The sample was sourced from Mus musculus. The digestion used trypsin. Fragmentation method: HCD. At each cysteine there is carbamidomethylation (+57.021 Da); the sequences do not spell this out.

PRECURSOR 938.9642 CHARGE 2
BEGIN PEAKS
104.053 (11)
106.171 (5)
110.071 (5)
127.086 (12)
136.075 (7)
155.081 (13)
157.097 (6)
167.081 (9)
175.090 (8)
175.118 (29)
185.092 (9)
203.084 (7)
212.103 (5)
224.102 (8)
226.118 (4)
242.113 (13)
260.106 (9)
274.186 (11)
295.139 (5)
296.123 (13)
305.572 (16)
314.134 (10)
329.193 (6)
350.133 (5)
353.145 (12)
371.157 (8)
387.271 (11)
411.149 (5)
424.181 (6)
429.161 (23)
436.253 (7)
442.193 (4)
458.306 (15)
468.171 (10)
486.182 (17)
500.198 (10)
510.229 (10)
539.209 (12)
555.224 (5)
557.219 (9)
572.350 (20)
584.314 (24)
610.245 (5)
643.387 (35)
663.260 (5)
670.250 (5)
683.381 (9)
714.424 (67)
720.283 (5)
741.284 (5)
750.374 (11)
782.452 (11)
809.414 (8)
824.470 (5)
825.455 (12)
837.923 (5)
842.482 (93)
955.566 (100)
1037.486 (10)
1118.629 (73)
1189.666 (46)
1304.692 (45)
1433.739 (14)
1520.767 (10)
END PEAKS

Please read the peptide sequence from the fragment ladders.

With a charge of 2+, the precursor at m/z 938.9642 amounts to 1875.914 Da as a neutral molecule.

Reading the y ions from the C-terminus, with water plus a proton (19.018) as the start:
y1 175.118: +156.100 = R
y2 274.186: +99.068 = V
y3 387.271: +113.085 = L/I
y4 458.306: +71.035 = A
y5 572.350: +114.044 = N
y6 643.387: +71.037 = A
y7 714.424: +71.037 = A
y8 842.482: +128.058 = Q
y9 955.566: +113.084 = L/I
y10 1118.629: +163.063 = Y
y11 1189.666: +71.037 = A
y12 1304.692: +115.026 = D
y13 1433.739: +129.047 = E
y14 1520.767: +87.028 = S
Spacing between the final y ion and MH+: 356.15 = a gap that this step does not resolve

Take a proton (1.007) as the start and read the b series from the N-terminus:
b2 203.084: +202.077 = a gap that may be A + M, or D + S, or T + T (this step gives no order)
b3 260.106: +57.022 = G

Across the two ladders, b 260.106 to the complement of y 1520.767: 97.06 = P

Putting the steps together: [202.077 Da]GPSEDAYLQAANALVR. This is not a full sequence. I and L are not distinguished.

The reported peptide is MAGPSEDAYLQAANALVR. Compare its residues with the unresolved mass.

202.077 Da is MA, whose residues add up to 202.078.
Its calculated mass is 1875.915 Da, and the precursor gives 1875.914.

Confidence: confident
Peak annotations: Imm-M 104.053, internal GP-CO 127.086, Imm-Y 136.075, internal GP 155.081, internal PS-CO 157.097, internal PS-H2O 167.081, a2 175.090, y1 175.118, internal PS 185.092, b2 203.084, internal GPS-H2O 224.102, internal AGP 226.118, internal GPS 242.113, b3 260.106, y2 274.186, internal PSE-H2O 296.123, internal PSE 314.134, internal DAY 350.133, internal GPSE 371.157, y3 387.271, internal PSED 429.161, y4 458.306, internal PSEDA 500.198, b6-H2O 555.224, y5 572.350, y6 643.387, internal PSEDAY 663.260, b7-H2O 670.250, y7 714.424, b8-H2O 741.284, y15++ 809.414, y8-NH3 825.455, y16++ 837.923, y8 842.482, y9 955.566, y10 1118.629, y11 1189.666, y12 1304.692, y13 1433.739, y14 1520.767